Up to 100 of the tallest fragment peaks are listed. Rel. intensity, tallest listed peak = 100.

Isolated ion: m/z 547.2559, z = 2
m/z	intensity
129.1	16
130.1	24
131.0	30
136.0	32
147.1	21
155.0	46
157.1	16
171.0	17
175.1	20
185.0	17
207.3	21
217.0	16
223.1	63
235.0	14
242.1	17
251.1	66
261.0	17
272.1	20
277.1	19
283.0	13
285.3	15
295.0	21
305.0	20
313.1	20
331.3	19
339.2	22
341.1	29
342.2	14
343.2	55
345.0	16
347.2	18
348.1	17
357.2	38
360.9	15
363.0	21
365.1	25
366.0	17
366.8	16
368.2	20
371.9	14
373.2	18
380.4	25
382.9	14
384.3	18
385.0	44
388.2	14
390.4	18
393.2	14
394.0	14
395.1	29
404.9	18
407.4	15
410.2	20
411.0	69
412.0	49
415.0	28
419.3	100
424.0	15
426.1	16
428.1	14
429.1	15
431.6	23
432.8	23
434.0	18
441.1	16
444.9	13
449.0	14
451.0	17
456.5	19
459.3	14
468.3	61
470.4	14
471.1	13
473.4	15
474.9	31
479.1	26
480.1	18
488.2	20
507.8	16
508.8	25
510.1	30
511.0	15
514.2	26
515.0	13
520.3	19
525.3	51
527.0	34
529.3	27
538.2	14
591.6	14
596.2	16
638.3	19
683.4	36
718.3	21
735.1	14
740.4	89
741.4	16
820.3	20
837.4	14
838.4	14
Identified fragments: 175.1 [y1 +R], 343.2 [y3 +PA], 510.1 [y4 +S[Phospho]], 468.3 [y9(2+)], 313.1 [b4], 471.1 [b6 +SA], 157.1 [y1-H2O], 525.3 [y5-H3PO4], 683.4 [y7-H3PO4], 740.4 [y8-H3PO4], 837.4 [y9-H3PO4], 131.0 [a2], 538.2 [parent-H2O(2+)], 741.4 [y8-H3PO4 iso1]
Candidate sequences:
#1 SAPGSALS[Phospho]PAR | high, 99%
PTMs: phosphorylation on S8 | Theoretical neutral mass: 1092.4965 Da | Precursor mass error: +0.7 ppm | Source protein: M-phase inducer phosphatase 2 (Cdc25b, P30306) | Organism: Mus musculus | Observed mass: 1092.497 Da | Order not shown by the fragments: S1-A2, P3-G4, S5-A6, P9-A10

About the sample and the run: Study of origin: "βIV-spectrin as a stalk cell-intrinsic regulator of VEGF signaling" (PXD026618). Material from Mus musculus was analysed. Acquisition instrument: Orbitrap Fusion Lumos. Expect fragment mass errors of up to 0.5 m/z.